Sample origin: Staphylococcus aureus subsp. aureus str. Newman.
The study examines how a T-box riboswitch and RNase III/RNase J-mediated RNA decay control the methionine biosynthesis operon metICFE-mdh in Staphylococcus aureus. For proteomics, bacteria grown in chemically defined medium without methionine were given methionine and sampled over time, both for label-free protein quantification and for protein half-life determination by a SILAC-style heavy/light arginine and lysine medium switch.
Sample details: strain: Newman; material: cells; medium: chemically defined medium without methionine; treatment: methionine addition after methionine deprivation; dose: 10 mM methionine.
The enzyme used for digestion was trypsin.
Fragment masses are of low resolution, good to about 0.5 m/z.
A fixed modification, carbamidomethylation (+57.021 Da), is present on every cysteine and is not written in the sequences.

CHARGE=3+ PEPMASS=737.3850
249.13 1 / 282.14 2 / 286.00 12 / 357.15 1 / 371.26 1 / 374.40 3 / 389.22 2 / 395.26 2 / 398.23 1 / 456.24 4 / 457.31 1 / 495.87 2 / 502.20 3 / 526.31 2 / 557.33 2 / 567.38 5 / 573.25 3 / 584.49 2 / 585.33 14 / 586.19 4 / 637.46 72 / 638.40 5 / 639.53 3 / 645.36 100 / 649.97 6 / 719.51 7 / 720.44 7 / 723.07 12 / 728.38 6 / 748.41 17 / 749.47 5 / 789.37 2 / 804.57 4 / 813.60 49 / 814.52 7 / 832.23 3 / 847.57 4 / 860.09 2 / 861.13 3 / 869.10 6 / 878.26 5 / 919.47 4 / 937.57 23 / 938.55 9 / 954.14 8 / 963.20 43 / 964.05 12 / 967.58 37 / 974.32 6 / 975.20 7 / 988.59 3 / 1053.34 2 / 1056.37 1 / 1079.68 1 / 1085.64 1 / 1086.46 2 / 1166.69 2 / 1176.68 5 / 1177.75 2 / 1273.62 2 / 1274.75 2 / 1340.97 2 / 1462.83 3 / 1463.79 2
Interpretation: VYGK[Label:13C(6)15N(2)]EPPGTPPMTVPHLDTR[Label:13C(6)15N(4)]
Chance of being right: 99%
Alternative assignments: n/a
Molecular formula: C86[13C]12H154N20[15N]6O29S | Theoretical neutral mass: 2209.1320 Da | Precursor error: +0.5 ppm | Explained intensity: 55% | Backbone bonds with an ion: 7 of 19 | From protein: Probable malate:quinone oxidoreductase 2 (mqo2, P65424) | Precursor neutral mass: 2209.133 Da
Annotated peaks: 286.00 is y2; 456.24 is b4; 457.31 is b4 M+1; 567.38 is b5-H2O; 585.33 is b5; 586.19 is b5 M+1; 637.46 is y11^2; 723.07 is b14-H2O^2; 748.41 is y6; 749.47 is y6 M+1; 804.57 is y15-H2O^2; 813.60 is y15^2; 847.57 is y7; 869.10 is y16-H2O^2; 878.26 is y16^2; 919.47 is b9-H2O; 937.57 is b9; 938.55 is b9 M+1; 954.14 is b18-H2O^2; 963.20 is b18^2; 1176.68 is y10; 1177.75 is y10 M+1; 1273.62 is y11; 1274.75 is y11 M+1; 1462.83 is b14; 1463.79 is b14 M+1